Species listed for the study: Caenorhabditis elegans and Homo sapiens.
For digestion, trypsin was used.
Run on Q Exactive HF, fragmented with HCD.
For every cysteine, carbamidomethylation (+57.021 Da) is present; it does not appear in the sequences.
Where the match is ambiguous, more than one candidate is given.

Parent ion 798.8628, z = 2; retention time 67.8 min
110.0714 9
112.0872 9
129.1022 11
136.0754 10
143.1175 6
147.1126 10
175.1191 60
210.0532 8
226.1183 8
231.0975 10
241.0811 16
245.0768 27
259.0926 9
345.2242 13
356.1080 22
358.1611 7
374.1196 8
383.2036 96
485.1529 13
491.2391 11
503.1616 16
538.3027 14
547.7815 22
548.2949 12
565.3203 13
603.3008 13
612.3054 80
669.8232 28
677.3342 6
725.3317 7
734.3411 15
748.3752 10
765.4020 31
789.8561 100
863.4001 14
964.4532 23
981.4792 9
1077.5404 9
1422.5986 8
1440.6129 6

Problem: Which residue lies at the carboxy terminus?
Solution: R, that is, arginine.

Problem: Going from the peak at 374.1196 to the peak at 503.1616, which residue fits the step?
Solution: The gap equals 129.0420 and corresponds to glutamate (E), which has a residue mass of 129.0426.

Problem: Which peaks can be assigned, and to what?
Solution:
789.8561,precursor-H2O^2+
383.2036,y6^2+
612.3054,y10^2+
175.1191,y1
765.4020,y6
669.8232,y11^2+
245.0768,internal-ED
964.4532,y8-NH3
547.7815,y9^2+
356.1080,b3-H2O
241.0811,b2-H2O
503.1616,b4
734.3411,y12^2+
863.4001,y7-NH3
603.3008,y10-H2O^2+
485.1529,b4-H2O
565.3203,y4
548.2949,y4-NH3
491.2391,y8^2+
748.3752,y6-NH3
231.0975,a2
981.4792,y8
259.0926,b2
1077.5404,y9-NH3
112.0872,immonium R-NH3
374.1196,b3
1422.5986,b12
725.3317,y12-H2O^2+
358.1611,internal-DEL
677.3342,y5-NH3

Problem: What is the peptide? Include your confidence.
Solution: EEDELTDAESFRR (confidence 0.99)

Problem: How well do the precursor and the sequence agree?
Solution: The theoretical value, m/z 798.8604, yields a relative error of +2.9 ppm.

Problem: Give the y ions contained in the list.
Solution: y1, y4, y6, y8, y9, y10, y11 and y12.

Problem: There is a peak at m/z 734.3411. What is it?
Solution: Peak at m/z 734.3411, assigned y12^2+: the last 12 residues (EDELTDAESFRR), charge 2+.

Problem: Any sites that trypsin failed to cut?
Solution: Total missed: 1 (after R12).